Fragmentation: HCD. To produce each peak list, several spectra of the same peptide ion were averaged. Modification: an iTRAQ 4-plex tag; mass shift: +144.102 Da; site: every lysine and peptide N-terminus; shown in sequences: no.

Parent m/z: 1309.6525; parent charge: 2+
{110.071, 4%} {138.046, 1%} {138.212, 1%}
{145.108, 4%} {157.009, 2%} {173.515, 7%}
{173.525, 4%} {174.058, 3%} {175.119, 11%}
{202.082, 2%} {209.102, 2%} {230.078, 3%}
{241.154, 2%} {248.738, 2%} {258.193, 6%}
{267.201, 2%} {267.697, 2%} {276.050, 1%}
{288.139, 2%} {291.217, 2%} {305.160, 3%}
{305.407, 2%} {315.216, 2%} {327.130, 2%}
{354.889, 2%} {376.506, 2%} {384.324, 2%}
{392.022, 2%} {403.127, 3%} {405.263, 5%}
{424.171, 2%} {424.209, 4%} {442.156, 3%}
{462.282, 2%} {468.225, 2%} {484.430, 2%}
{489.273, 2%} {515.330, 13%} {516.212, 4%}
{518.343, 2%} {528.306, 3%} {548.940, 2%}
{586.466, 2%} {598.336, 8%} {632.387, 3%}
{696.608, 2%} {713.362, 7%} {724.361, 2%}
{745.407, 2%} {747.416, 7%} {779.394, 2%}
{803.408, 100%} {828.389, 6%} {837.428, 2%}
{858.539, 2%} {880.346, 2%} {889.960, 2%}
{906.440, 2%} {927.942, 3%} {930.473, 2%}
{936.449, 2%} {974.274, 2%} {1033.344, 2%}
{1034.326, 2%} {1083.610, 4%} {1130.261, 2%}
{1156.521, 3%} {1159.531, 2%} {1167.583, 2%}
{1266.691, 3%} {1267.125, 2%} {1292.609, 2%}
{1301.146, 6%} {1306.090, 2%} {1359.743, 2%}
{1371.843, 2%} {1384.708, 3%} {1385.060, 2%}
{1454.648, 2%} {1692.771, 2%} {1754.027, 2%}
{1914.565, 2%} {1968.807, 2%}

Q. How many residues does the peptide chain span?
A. Its length is 19 residues.

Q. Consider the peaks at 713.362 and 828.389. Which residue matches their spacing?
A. The interval measures 115.027 and matches aspartate (D), residue mass 115.027.

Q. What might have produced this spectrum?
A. LFLNDQGEKENVDDDIYFR, 0.99

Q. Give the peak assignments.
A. 145.108 is cleaved tag, 175.119 is y1, 258.193 is b1, 305.160 is y2-17, 405.263 is b2, 468.225 is y3-17, 518.343 is b3, 598.336 is y4, 632.387 is b4, 713.362 is y5, 747.416 is b5, 779.394 is y11(2+), 828.389 is y6, 927.942 is y14-17(2+), 936.449 is y14(2+), 1156.521 is y9, 1301.146 is precursor-17(2+)